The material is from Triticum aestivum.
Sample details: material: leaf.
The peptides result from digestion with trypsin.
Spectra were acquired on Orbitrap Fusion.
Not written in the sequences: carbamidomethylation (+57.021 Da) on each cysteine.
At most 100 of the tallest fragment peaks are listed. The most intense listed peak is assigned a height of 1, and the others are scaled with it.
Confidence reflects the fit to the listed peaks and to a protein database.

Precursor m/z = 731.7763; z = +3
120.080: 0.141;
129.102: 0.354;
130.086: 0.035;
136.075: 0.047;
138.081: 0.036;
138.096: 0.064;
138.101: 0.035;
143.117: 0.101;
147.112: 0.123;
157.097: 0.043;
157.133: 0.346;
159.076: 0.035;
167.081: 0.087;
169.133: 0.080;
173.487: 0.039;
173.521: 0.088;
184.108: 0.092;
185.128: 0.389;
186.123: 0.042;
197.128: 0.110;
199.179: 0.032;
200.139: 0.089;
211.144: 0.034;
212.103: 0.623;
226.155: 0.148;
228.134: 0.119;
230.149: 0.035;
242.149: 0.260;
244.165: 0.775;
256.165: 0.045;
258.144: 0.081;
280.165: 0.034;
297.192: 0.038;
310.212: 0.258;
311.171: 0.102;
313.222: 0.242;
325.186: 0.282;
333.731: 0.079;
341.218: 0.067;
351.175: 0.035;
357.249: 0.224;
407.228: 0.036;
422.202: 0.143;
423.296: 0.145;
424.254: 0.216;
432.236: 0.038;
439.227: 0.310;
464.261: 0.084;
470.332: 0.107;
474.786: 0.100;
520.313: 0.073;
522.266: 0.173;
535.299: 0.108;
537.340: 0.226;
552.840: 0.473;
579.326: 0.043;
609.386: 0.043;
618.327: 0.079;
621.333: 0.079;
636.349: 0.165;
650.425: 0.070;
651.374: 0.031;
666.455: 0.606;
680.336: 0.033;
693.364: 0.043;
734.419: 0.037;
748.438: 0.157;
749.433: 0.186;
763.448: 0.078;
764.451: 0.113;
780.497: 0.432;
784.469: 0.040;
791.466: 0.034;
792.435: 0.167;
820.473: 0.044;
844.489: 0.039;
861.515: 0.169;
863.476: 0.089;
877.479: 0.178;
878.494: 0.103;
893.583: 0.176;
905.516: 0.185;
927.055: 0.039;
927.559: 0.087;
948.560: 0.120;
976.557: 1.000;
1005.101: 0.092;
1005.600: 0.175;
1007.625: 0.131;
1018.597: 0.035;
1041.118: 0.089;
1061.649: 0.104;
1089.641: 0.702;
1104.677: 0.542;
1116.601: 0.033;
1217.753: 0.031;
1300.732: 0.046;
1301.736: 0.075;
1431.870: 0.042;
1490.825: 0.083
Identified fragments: y1 +K (147.112), y2 +P (244.165), y3 +L (357.249), y4 +L (470.332), y6 +PV (666.455), y6 2+ (333.731), y7 +N (780.497), y8 +I (893.583), y9 +N (1007.625), y10 +P (1104.677), y10 2+ (552.840), y11 +I (1217.753), y11 2+ (609.386), y15 2+ (784.469), y18 2+ +TIA (927.055), y20 2+ +GV (1005.101), b2 +LA (185.128), b3 +G (242.149), b4 +V (341.218), b8 (763.448), b9 +G (820.473), b10 +G (877.479), b11 +V (976.557), b12 +I (1089.641), b14 +PN (1300.732), y1-H2O (129.102), y1-NH3 (130.086), y2-H2O (226.155), b5-H2O (424.254), b6-H2O (537.340), a2 (157.133), a4 (313.222), a11 (948.560), a12 (1061.649), int(GV) (157.097), int(PV-CO) (169.133), int(PN-CO) (184.108), int(PV) (197.128), int(NI-CO) (200.139), int(IP) (211.144), int(PN) (212.103), int(NI) (228.134), int(GVT) (258.144), int(VIP) (310.212), int(NPV) (311.171), int(IPN) (325.186), int(HGGV) (351.175), int(PVLL) (423.296), int(PNIN) (439.227), y20 2+ iso1 (1005.600)
Rank 1: LAGVTIAHGGVIPNINPVLLPK
Certainty: 0.50
Other possibilities: LAGVTIAHGGVLPNINPVLLPK, 0.50
Measured neutral mass: 2192.307 Da